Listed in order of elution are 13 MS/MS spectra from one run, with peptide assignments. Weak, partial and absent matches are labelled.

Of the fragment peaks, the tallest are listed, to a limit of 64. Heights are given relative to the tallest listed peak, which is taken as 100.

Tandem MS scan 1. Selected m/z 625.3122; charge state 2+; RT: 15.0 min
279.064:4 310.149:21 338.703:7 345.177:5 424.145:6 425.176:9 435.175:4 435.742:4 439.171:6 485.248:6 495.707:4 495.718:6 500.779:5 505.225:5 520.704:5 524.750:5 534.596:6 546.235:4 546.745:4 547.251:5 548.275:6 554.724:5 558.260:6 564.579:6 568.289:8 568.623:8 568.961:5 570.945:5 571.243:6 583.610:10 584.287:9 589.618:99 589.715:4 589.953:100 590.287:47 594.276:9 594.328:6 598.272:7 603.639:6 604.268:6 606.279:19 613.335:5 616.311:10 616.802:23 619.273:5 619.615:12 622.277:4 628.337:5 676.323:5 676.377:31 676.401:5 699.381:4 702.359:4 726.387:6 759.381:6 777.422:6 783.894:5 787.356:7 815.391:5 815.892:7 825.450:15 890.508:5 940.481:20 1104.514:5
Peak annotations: 310.149 -> y2 | 425.176 -> y3 | 568.289 -> y9++ | 485.248 -> b4 | 726.387 -> b6 | 825.450 -> b7 | 940.481 -> b8 | 616.311 -> precursor-H2O++ | 616.802 -> precursor-NH3++
Assignment: NVRDQLVDM(diox)K (prob. 85%)
Share of listed intensity explained: 17%
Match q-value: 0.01
Source protein: Fibrinogen alpha chain (FGA, P02672)
Position in protein: 161-170
Order not shown by the fragments: V2-D4, Q5-L6, M9-K10

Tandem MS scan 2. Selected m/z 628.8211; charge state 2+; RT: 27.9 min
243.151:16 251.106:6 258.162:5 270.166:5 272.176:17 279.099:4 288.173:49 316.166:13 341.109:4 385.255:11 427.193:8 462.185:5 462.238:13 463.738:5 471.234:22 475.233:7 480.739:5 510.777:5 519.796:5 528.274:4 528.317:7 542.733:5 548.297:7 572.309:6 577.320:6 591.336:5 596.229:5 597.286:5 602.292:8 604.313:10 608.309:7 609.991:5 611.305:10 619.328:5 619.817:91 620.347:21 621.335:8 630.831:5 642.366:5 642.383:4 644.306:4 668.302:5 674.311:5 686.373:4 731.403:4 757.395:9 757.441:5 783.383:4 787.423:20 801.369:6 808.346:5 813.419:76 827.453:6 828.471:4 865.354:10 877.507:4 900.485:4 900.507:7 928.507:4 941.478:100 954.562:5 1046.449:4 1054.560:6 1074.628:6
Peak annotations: 385.255 -> y3 | 813.419 -> y7 | 941.478 -> y8 | 1054.560 -> y9 | 316.166 -> b2 | 462.238 -> y8-H2O++ | 427.193 -> b3-NH3 | 288.173 -> a2 | 619.817 -> precursor-H2O++
Assignment: W(ox)LQGNQELPR (prob. 90%)
Share of listed intensity explained: 49%
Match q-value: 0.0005
Order not shown by the fragments: G4-E7, L8-R10

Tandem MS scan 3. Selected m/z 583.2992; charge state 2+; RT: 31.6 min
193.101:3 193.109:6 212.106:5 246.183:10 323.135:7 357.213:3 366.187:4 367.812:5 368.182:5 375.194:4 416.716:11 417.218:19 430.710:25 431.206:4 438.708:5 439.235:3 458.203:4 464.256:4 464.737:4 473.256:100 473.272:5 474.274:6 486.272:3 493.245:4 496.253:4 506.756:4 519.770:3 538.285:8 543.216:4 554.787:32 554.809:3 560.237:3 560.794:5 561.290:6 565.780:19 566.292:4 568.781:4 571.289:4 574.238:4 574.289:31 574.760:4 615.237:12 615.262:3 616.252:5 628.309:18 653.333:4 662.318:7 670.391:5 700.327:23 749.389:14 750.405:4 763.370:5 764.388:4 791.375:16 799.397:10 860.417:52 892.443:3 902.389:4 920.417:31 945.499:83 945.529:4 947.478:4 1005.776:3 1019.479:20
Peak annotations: 246.183 -> y2 | 538.285 -> y4 | 749.389 -> y6 | 375.194 -> y6++ | 416.716 -> y7++ | 945.499 -> y8 | 473.256 -> y8++ | 554.787 -> y9++ | 417.218 -> b4 | 628.309 -> b6 | 791.375 -> b7 | 920.417 -> b8 | 1019.479 -> b9 | 357.213 -> y3-H2O | 366.187 -> y6-H2O++ | 464.256 -> y8-H2O++ | 464.737 -> y8-NH3++ | 496.253 -> b5-H2O | 902.389 -> b8-H2O | 574.289 -> precursor-H2O++ | 458.203 -> int(T(-h2o)PNY)
Assignment: GYLT(-h2o)PNYEVK (prob. 90%)
Share of listed intensity explained: 59%
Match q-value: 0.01
Source protein: Peptidoglycan recognition protein 1 (PGLYRP1, Q8SPP7)
Position in protein: 153-162
Order not shown by the fragments: P5-N6

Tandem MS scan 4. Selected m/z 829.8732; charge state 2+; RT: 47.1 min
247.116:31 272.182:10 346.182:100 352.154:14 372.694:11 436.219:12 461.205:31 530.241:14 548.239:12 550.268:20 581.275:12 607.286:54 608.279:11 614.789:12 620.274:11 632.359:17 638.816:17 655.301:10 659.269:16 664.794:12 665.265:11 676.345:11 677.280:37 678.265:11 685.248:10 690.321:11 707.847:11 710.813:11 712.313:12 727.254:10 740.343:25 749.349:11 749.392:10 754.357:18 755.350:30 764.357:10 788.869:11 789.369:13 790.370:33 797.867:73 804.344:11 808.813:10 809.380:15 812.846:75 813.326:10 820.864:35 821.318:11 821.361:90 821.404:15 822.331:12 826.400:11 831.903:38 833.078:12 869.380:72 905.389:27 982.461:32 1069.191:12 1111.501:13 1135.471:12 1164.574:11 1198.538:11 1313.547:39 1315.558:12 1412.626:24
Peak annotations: 436.219 -> y3 | 550.268 -> y4 | 607.286 -> y5 | 754.357 -> y6 | 869.380 -> y7 | 982.461 -> y8 | 1111.501 -> y9 | 1198.538 -> y10 | 1313.547 -> y11 | 1412.626 -> y12 | 247.116 -> b2 | 346.182 -> b3 | 461.205 -> b4 | 548.239 -> b5 | 677.280 -> b6 | 790.370 -> b7 | 905.389 -> b8 | 659.269 -> b6-H2O | 820.864 -> precursor-H2O++ | 821.361 -> precursor-NH3++
Assignment: M(ox)VVDSELDFGNSW(ox)K (prob. 75%)

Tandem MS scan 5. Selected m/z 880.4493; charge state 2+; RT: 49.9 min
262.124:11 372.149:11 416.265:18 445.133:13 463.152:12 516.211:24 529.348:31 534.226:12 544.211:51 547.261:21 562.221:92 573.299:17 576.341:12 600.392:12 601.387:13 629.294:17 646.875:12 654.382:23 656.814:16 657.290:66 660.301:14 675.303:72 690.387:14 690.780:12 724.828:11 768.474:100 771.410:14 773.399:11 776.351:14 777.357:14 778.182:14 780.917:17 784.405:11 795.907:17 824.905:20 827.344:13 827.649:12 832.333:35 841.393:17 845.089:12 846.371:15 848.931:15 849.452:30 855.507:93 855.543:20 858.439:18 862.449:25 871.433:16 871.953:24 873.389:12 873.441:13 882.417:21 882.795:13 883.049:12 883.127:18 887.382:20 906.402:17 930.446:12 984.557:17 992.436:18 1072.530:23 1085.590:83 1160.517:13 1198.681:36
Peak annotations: 416.265 -> y3 | 529.348 -> y4 | 600.392 -> y5 | 768.474 -> y7 | 855.507 -> y8 | 984.557 -> y9 | 1085.590 -> y10 | 1198.681 -> y11 | 463.152 -> b4 | 562.221 -> b5 | 675.303 -> b6 | 776.351 -> b7 | 992.436 -> b9 | 1160.517 -> b11 | 771.410 -> y14-H2O++ | 544.211 -> b5-H2O | 657.290 -> b6-H2O | 841.393 -> b8-CH4SO | 887.382 -> b8-H2O | 534.226 -> a5 | 871.433 -> precursor-H2O++ | 777.357 -> b7 iso1
Assignment: EAS(fo)M(ox)VITESPAALQLR (prob. 65%); or (fo)-EASM(ox)VITESPAALQLR (prob. 25%)
These differ only in where the modification sits.
Source protein: STOM protein (STOM, A8E4P3)
Position in protein: 236-251

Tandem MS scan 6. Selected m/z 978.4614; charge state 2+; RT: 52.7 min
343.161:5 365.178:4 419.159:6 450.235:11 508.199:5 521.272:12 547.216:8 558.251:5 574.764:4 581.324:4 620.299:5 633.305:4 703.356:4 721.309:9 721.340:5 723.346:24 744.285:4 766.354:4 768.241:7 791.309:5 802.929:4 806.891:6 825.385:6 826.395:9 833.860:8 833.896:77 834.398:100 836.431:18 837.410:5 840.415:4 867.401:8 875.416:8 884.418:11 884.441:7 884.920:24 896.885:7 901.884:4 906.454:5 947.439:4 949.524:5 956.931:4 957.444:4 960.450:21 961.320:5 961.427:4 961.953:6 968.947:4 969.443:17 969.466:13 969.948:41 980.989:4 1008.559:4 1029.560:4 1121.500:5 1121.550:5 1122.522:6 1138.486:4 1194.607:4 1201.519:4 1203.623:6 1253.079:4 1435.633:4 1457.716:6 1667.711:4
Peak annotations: 365.178 -> y2 | 723.346 -> y5 | 836.431 -> y6 | 949.524 -> y7 | 833.896 -> y14++ | 884.418 -> y15++ | 558.251 -> b6 | 721.309 -> b7 | 825.385 -> y14-NH3++ | 875.416 -> y15-H2O++ | 969.466 -> precursor-H2O++ | 969.948 -> precursor-NH3++ | 547.216 -> int(PNGYD) | 834.398 -> y14++ iso1
Assignment: TSTPNGYDNGIIWATW(diox)K (prob. 35%); or TSTPNGYDNGIIW(diox)ATWK (prob. 5%)
These differ only in where the modification sits.

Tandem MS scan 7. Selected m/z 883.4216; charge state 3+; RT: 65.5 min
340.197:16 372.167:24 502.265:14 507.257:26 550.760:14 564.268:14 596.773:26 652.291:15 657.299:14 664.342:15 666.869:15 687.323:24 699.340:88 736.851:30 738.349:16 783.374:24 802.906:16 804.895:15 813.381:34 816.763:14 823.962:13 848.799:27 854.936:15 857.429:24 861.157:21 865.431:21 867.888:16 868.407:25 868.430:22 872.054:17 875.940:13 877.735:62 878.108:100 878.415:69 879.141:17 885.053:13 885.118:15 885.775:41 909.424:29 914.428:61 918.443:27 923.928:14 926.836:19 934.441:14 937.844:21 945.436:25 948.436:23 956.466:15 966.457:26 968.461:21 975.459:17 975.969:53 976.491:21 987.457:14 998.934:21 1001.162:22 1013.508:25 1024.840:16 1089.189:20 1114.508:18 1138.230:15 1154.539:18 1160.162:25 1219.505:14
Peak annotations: 699.340 -> y7 | 813.381 -> y8 | 914.428 -> y9 | 1013.508 -> y10 | 507.257 -> y10++ | 687.323 -> b11++ | 736.851 -> b12++ | 918.443 -> b15++ | 975.459 -> b16++ | 909.424 -> b15-H2O++ | 966.457 -> b16-H2O++ | 877.735 -> precursor-NH3+++
Assignment: FFKPAM(ox)PFDLM(diox)VYVTNPDGSPAR (prob. 35%)

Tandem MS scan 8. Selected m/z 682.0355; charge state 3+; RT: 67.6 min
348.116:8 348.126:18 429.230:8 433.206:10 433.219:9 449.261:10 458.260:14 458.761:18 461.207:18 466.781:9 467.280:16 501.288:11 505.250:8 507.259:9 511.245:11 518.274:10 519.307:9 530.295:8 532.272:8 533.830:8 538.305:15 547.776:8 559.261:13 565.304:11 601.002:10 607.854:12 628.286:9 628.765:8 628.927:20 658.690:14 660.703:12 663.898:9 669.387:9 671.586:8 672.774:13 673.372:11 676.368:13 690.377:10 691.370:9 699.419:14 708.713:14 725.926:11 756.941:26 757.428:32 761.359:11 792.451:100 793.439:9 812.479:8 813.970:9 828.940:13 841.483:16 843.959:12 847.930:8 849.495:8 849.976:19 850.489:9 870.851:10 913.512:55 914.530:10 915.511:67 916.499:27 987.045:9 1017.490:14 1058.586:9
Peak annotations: 915.511 -> y7 | 458.260 -> y7++ | 663.898 -> y11++ | 699.419 -> y12++ | 756.941 -> y13++ | 792.451 -> y14++ | 913.512 -> y16++ | 987.045 -> y17++ | 348.126 -> b3 | 461.207 -> b4 | 565.304 -> b11++ | 673.372 -> y5-NH3 | 449.261 -> y7-H2O++ | 660.703 -> precursor-CH4SO+++ | 676.368 -> precursor-NH3+++
Assignment: AM(ox)EIADALGKIPQTVLW(ox)R (prob. 40%)

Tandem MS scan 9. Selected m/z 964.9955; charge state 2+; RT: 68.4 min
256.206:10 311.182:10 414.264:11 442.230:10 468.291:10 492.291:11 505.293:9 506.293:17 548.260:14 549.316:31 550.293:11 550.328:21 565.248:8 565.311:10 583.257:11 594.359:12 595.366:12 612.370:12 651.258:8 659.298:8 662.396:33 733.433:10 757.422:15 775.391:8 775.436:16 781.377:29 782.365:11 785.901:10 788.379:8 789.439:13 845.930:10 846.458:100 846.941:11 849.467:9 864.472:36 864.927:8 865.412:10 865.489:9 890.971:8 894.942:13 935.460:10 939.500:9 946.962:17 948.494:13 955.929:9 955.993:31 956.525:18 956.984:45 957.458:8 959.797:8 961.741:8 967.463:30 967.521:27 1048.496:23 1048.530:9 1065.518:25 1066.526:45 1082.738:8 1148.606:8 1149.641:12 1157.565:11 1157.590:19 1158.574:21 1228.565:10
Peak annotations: 492.291 -> y4 | 549.316 -> y5 | 662.396 -> y6 | 864.472 -> y7 | 1148.606 -> y10 | 864.927 -> y15++ | 781.377 -> b7 | 1065.518 -> b10 | 1048.496 -> b10-NH3 | 955.993 -> precursor-H2O++
Assignment: LSTTTNYGQVW(ox)IGGFIR (prob. 40%)

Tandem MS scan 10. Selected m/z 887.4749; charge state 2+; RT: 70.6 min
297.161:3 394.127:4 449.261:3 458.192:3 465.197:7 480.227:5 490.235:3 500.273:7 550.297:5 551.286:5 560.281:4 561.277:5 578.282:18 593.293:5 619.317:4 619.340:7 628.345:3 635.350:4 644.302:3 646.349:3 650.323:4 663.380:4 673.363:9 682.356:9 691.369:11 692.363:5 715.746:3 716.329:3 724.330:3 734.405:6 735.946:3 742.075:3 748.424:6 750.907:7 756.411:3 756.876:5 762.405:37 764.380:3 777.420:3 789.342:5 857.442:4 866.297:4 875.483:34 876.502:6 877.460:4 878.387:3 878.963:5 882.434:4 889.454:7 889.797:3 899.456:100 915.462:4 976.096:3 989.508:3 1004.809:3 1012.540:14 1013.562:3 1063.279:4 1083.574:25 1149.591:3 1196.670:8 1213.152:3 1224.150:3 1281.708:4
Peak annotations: 673.363 -> y6 | 899.456 -> y8 | 1012.540 -> y9 | 1083.574 -> y10 | 1196.670 -> y11 | 756.411 -> y14++ | 465.197 -> b4 | 578.282 -> b5 | 691.369 -> b6 | 762.405 -> b7 | 875.483 -> b8 | 882.434 -> y8-NH3 | 560.281 -> b5-H2O | 734.405 -> a7 | 878.963 -> precursor-NH3++
Assignment: VYDSLLALPQ(deam)DLQAAR (prob. 75%); or VYDSLLALPQDLQ(deam)AAR (prob. 10%)
These differ only in where the modification sits.

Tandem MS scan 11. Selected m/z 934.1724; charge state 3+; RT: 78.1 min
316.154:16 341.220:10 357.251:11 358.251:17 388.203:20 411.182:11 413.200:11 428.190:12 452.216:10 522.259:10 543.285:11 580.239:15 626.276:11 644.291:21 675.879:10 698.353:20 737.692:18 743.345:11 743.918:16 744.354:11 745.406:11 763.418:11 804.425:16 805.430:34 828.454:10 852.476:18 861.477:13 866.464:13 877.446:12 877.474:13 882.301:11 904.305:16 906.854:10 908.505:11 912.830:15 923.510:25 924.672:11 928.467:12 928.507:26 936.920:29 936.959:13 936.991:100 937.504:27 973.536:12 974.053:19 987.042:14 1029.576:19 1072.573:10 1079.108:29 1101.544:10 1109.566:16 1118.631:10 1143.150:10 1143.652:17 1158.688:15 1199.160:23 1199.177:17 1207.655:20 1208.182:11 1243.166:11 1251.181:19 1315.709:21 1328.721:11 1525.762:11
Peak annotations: 357.251 -> y3 | 1158.688 -> y10 | 908.505 -> y16++ | 1029.576 -> y18++ | 1079.108 -> y19++ | 1143.150 -> y20++ | 1207.655 -> y21++ | 1251.181 -> y22++ | 1315.709 -> y23++ | 877.474 -> y23+++ | 644.291 -> b6 | 743.345 -> b7 | 1109.566 -> b20++ | 1199.160 -> y21-NH3++ | 626.276 -> b6-H2O | 928.507 -> precursor-NH3+++ | 341.220 -> int(QVL) | 1143.652 -> y20++ iso1
Assignment: VAEST(fo)QVLELPFKGDDITM(ox)VLILPK (prob. 20%); or VAES(fo)TQVLELPFKGDDITM(ox)VLILPK (prob. 15%)
These differ only in where the modification sits.

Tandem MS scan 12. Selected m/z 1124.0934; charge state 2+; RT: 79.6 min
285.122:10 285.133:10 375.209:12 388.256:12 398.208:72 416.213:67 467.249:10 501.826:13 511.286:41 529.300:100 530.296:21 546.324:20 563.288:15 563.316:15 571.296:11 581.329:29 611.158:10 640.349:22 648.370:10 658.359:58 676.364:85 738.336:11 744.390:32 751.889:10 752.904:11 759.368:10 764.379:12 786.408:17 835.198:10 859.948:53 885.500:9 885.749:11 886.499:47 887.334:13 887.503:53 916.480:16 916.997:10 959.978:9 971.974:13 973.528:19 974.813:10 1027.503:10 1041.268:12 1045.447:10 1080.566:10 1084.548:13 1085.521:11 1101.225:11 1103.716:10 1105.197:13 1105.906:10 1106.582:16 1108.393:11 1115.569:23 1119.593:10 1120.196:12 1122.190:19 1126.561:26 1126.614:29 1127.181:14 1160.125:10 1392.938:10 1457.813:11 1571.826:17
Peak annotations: nothing assigned
Assignment: unknown

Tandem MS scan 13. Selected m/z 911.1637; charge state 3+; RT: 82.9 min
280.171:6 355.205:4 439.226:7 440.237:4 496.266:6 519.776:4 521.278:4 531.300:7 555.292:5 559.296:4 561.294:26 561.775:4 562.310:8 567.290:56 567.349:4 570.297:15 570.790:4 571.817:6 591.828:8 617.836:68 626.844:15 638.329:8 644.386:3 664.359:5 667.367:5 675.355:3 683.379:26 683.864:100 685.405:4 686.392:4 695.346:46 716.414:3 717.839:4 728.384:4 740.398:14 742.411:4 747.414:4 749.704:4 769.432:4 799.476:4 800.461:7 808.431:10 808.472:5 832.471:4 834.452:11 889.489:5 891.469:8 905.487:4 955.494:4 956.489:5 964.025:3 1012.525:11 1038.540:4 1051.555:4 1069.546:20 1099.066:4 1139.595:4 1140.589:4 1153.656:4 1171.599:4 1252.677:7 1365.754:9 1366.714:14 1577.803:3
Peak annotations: 439.226 -> y3 | 638.329 -> y5 | 695.346 -> y6 | 808.431 -> y7 | 955.494 -> y8 | 1012.525 -> y9 | 1069.546 -> y10 | 591.828 -> y11++ | 1366.714 -> y13 | 683.864 -> y13++ | 740.398 -> y14++ | 567.290 -> b5 | 664.359 -> b6 | 834.452 -> b8 | 891.469 -> b9 | 1038.540 -> b10 | 1139.595 -> b11 | 1252.677 -> b12 | 1365.754 -> b13 | 675.355 -> y13-NH3++ | 905.487 -> precursor-NH3+++ | 1140.589 -> b11 iso1
Assignment: APPW(ox)VPAVGFTLLPSLGGFLGAQYTR (prob. 60%); or APPWVP(ox)AVGFTLLPSLGGFLGAQYTR (prob. 5%)
These differ only in where the modification sits.

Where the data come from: Sample source (organism): Bos taurus. Conditions of this sample: material: feces; setting: rewilded free-ranging herd, forest and coastal foraging; extract: microbial cell protein, in-gel tryptic digest. Peptides were produced with trypsin as the protease. Spectra from timsTOF Pro.